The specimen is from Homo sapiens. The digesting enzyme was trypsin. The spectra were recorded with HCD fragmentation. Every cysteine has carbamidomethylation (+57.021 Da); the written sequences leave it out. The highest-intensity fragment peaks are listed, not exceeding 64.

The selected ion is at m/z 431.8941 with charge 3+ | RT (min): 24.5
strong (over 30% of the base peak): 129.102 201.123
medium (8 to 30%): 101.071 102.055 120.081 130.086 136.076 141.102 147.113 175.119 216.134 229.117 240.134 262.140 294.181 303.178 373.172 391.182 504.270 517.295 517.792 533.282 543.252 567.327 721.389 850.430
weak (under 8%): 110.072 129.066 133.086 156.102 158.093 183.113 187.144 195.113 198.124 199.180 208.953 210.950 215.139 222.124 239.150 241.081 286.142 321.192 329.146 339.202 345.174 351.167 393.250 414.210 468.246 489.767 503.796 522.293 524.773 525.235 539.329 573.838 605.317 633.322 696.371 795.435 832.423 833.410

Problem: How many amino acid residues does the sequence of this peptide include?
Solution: 11 residues long.

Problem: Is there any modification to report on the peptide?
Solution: The answer is no.

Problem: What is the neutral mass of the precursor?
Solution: 1292.660 Da [(m/z − 1.00728) × 3].

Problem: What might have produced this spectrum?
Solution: DLSKEAQEVFK
Confidence: very strong
Runners-up: none

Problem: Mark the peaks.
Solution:
mz,ion
147.113,y1
294.181,y2
393.250,y3
522.293,y4
721.389,y6
850.430,y7
489.767,y8++
533.282,y9++
229.117,b2
129.102,y1-H2O
130.086,y1-NH3
633.322,y5-NH3
832.423,y7-H2O
833.410,y7-NH3
524.773,y9-NH3++
201.123,a2
329.146,int EAQ
345.174,int SKE
101.071,immonium Q
102.055,immonium E
120.081,immonium F

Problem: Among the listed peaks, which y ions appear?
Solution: y1, y2, y3, y4, y6, y7, y8 and y9.

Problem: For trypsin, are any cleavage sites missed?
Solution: Count: 1. Location: after K4.

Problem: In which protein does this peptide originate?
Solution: Apolipoprotein B-100 (APOB, P04114), residues 4275 to 4285.

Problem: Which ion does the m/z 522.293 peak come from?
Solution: The ion observed at m/z 522.293 is y4. It represents the last 4 residues (EVFK), charge 1+.